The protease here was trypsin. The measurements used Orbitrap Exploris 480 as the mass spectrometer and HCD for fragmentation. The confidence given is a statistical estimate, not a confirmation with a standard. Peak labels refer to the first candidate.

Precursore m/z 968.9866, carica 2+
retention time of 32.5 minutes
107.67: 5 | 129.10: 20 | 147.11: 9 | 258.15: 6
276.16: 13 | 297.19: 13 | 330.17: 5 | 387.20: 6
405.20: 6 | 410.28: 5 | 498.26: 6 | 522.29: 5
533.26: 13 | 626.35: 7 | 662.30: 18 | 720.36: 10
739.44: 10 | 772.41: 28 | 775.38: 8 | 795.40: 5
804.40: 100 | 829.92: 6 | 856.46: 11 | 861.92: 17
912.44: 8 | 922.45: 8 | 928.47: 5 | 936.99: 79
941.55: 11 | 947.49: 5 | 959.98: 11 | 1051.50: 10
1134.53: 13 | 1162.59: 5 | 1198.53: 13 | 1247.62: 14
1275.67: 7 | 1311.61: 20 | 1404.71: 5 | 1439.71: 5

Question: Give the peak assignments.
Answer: 147.11 is y1 +K, 276.16 is y2 +E, 405.20 is y3 +E, 533.26 is y4 +Q, 662.30 is y5 +E, 775.38 is y6 +I, 922.45 is y7 +F, 1051.50 is y8 +E, 1198.53 is y9 +M(ox), 1311.61 is y10 +L, 1439.71 is y11 +K, 720.36 is y11^2+, 804.40 is y13^2+ +PA, 861.92 is y14^2+ +D, 912.44 is y15^2+ +T, 330.17 is b3 +ITD, 498.26 is b5 +PA, 626.35 is b6 +K, 739.44 is b7 +L, 1162.59 is b10 +M(ox)EF, 1275.67 is b11 +I, 1404.71 is b12 +E, 129.10 is y1-H2O, 258.15 is y2-H2O, 1134.53 is y9-CH4SO, 1247.62 is y10-CH4SO, 772.41 is y13-CH4SO^2+, 795.40 is y13-H2O^2+, 829.92 is y14-CH4SO^2+, 936.99 is parent-CH4SO^2+, 959.98 is parent-H2O^2+, 297.19 is PAK internal, 410.28 is PAKL internal

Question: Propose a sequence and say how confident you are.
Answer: ITDPAKLM(ox)EFIEQEEK
Confidence in the match: almost certain, 99%